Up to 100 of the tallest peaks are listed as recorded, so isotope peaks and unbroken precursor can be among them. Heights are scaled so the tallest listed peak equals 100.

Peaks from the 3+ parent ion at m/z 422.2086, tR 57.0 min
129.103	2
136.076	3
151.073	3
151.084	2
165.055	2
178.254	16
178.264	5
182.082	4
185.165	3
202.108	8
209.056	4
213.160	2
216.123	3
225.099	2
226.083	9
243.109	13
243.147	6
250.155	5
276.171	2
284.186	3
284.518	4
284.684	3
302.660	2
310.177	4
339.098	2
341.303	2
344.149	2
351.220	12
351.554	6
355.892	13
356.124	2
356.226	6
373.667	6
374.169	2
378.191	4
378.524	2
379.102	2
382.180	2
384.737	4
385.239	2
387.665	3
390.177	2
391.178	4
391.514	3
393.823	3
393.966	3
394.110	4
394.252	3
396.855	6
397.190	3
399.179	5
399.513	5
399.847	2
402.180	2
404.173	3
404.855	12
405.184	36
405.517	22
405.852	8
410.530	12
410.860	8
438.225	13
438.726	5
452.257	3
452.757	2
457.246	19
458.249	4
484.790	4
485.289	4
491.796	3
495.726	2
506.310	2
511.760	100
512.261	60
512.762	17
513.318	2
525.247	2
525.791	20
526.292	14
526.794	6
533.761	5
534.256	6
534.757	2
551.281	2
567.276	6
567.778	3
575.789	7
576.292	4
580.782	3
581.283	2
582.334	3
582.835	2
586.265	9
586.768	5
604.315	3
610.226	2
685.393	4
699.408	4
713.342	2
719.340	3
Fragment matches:
ion	m/z
y1 +Y	182.08
y2 +K	310.18
y3 +F	457.25
y4 +F	604.32
y4^2	302.66
y5 +D	719.34
y6^2 +R	438.23
y7^2 +F	511.76
y8^2 +Q	575.79
b2 +NQ	243.11
b3 +F	390.18
y8-NH3^2	567.28
b2-H2O	225.10
b2-NH3	226.08
b8-NH3^2	533.76
imm. Y	136.08
y6^2 M+1	438.73
y3 M+1	458.25
y7^2 M+1	512.26
y7^2 M+2	512.76
y8-NH3^2 M+1	567.78
y8^2 M+1	576.29
Best match: NQFRDFFKY
Match confidence: 0.99
Explained intensity: 42%; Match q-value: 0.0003; From protein: Calcium-binding protein 39-like (CAB39L, Q9H9S4); Neutral mass: 1263.604 Da; Order not shown by the fragments: none

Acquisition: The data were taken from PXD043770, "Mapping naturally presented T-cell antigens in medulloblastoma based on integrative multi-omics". Source organism: Homo sapiens. Recorded for this sample: material: brain tumor tissue; clinical group: medulloblastoma; extract: HLA class I immunoprecipitation (W6/32). Sample preparation did not include digestion with a protease. The fragmentation method was CID, and the measurements were made on Orbitrap Fusion Lumos.